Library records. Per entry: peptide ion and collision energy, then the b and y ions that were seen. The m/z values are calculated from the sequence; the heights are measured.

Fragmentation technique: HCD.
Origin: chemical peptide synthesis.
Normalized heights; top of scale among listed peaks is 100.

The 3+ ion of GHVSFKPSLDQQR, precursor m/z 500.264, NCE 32
175.119 5 y1+
195.088 100 b2+
294.156 27 b3+
303.178 3 y2+
377.206 3 b7++
381.188 8 b4+
422.220 31 y7++
431.236 22 y3+
477.264 2 b9++
486.267 13 y8++
528.257 5 b5+
546.263 18 y4+
559.801 2 y9++
603.317 12 y10++
652.852 18 y11++
656.352 2 b6+
659.347 14 y5+
746.379 25 y6+
843.432 78 y7+
971.527 3 y8+

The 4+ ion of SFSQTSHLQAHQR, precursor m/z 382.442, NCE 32
175.119 31 y1+
220.622 14 y3++
235.108 17 b2+
256.140 4 y4++
297.163 7 y7+++
303.178 37 y2+
320.170 6 y5++
359.856 1 y9+++
376.712 15 y6++
388.172 1 b7++
440.236 45 y3+
445.241 66 y7++
488.757 30 y8++
511.274 72 y4+
539.281 44 y9++
603.310 2 y10++
639.332 100 y5+
646.826 8 y11++
752.416 80 y6+
889.475 11 y7+
976.507 6 y8+
1077.555 3 y9+

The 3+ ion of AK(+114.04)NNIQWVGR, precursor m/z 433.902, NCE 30
175.119 10 y1+
232.140 21 y2+
271.638 4 b4++
314.182 32 b2+
328.180 2 b5++
331.209 32 y3+
428.225 9 b3+
485.249 3 b7++
517.288 100 y4+
542.268 44 b4+
645.347 66 y5+
655.352 14 b5+
758.431 1 y6+
783.411 3 b6+

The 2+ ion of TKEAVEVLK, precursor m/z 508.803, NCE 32
147.113 20 y1+
230.150 30 b2+
260.197 17 y2+
359.193 13 b3+
359.265 11 y3+
430.230 2 b4+
458.279 24 y8++
488.308 10 y4+
587.376 9 y5+
658.413 29 y6+
757.409 7 b7+
787.456 100 y7+
870.493 3 b8+
915.551 2 y8+

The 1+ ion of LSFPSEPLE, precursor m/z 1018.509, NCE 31
148.060 3 y1+
261.145 21 y2+
348.192 3 b3+
358.197 100 y3+
445.245 4 b4+
487.240 8 y4+
574.272 3 y5+
661.319 6 b6+
671.325 50 y6+
818.393 19 y7+

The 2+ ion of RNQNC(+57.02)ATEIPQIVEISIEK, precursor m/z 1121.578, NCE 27
276.155 10 y2+
389.239 7 y3+
476.271 25 y4+
589.356 11 y5+
656.807 9 b11++
713.349 26 b12++
718.398 12 y6+
762.883 17 b13++
817.467 12 y7+
827.404 22 b14++
883.946 11 b15++
927.462 8 b16++
974.411 27 b8+
1087.495 100 b9+
1155.662 42 y10+
1425.690 13 b12+
1498.836 6 y13+
1524.759 16 b13+
1653.801 21 b14+
1766.885 12 b15+
1967.001 12 b17+

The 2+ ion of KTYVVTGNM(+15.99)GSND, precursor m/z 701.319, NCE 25
134.045 2 y1+
230.150 8 b2+
248.088 33 y2+
335.120 7 y3+
392.141 6 y4+
393.213 11 b3+
492.282 50 b4+
505.752 8 b9++
534.263 6 b10++
539.177 11 y5+
577.779 5 b11++
591.350 100 b5+
634.801 14 b12++
653.220 6 y6+
710.241 26 y7+
749.419 4 b7+
811.289 65 y8+
863.462 10 b8+
910.357 31 y9+
1009.425 7 y10+
1010.498 20 b9+
1067.519 11 b10+
1154.551 23 b11+
1172.489 2 y11+

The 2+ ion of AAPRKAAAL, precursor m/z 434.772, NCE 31
132.102 23 y1+
143.081 100 b2+
203.139 13 y2+
298.187 12 b6++
333.706 10 b7++
363.735 52 y7++
369.224 11 b8++
399.253 32 y8++
524.330 28 b5+
595.367 36 b6+
666.405 24 b7+
726.462 78 y7+
797.499 23 y8+

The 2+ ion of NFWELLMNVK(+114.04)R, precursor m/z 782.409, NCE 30
175.119 13 y1+
262.119 37 b2+
417.257 13 y2+
448.198 47 b3+
494.292 3 y7++
516.325 10 y3+
577.241 32 b4+
630.368 50 y4+
651.853 17 y9++
690.325 19 b5+
725.387 4 y10++
761.409 100 y5+
803.409 10 b6+
874.493 91 y6+
987.577 84 y7+
1116.619 81 y8+
1302.699 48 y9+

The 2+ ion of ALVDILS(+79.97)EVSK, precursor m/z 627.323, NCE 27
147.113 21 y1+
185.128 87 b2+
284.197 21 b3+
399.224 33 b4+
512.308 26 b5+
625.392 9 b6+
629.254 54 y5+
742.338 67 y6+
855.422 22 y7+
970.449 100 y8+
1069.518 86 y9+

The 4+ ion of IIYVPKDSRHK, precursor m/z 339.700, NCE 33
147.113 10 y1+
227.175 3 b2+
264.156 7 y4++
284.172 7 y2+
289.831 2 y7+++
321.670 3 y5++
377.209 8 y9+++
385.717 20 y6++
390.239 1 b3+
434.243 100 y7++
440.273 3 y3+
483.778 9 y8++
527.305 48 y4+
565.309 2 y9++
642.332 84 y5+
770.427 41 y6+
867.480 41 y7+

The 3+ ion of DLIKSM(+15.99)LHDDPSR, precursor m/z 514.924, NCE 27
175.119 7 y1+
229.118 48 b2+
342.202 8 b3+
359.204 93 y3+
363.662 16 y6++
420.204 4 y7++
474.231 16 y4+
477.758 13 b8++
493.722 5 y8++
535.271 12 b9++
537.238 55 y9++
557.329 2 b5+
589.258 37 y5+
592.784 58 b10++
601.285 100 y10++
657.827 75 y11++
684.827 1 b12++
704.365 3 b6+
726.317 11 y6+
817.449 5 b7+
839.401 4 y7+
1073.468 3 y9+